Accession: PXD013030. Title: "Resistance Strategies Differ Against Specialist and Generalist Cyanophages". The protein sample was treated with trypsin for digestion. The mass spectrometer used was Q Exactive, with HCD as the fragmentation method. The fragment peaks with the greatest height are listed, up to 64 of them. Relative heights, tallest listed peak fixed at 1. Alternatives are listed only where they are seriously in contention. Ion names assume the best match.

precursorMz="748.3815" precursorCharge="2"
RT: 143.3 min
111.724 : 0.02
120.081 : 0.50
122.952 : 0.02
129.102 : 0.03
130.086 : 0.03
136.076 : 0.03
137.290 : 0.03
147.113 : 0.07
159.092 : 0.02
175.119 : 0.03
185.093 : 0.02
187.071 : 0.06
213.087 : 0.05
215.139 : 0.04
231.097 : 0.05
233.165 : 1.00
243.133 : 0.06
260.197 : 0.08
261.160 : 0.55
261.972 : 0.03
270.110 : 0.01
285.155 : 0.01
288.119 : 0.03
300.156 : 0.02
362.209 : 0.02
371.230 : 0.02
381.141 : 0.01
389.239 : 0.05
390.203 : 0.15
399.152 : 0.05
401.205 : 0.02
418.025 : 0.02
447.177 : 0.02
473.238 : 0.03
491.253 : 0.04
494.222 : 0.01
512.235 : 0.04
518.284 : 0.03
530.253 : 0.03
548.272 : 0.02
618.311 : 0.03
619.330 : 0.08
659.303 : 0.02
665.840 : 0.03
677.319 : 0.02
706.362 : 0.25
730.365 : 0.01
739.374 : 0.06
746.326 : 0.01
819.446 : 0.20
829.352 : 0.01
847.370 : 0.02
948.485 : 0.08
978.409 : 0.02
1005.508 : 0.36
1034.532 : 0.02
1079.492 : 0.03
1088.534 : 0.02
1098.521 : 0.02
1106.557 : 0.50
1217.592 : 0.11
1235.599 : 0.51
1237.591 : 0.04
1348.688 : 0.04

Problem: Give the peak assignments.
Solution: 120.08 Imm-F; 129.10 y1-H2O; 130.09 y1-NH3; 147.11 y1; 187.07 int GE; 213.09 int ET-H2O; 215.14 int LE-CO; 231.10 int ET; 233.17 a2; 243.13 int LE; 260.20 y2; 261.16 b2; 270.11 int ETG-H2O; 288.12 int ETG; 300.16 int GEL; 362.21 a3; 371.23 y3-H2O; 389.24 y3; 390.20 b3; 401.21 int LETG; 473.24 b4-H2O; 491.25 b4; 518.28 y4; 548.27 b5; 619.33 y5; 659.30 b6-H2O; 665.84 y12-H2O++; 677.32 b6; 706.36 y6; 739.37 precursor-H2O++; 819.45 y7; 948.49 y8; 1005.51 y9; 1106.56 y10; 1217.59 y11-H2O; 1235.60 y11; 1348.69 y12

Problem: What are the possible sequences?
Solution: FLETGELSTEELK [0.99]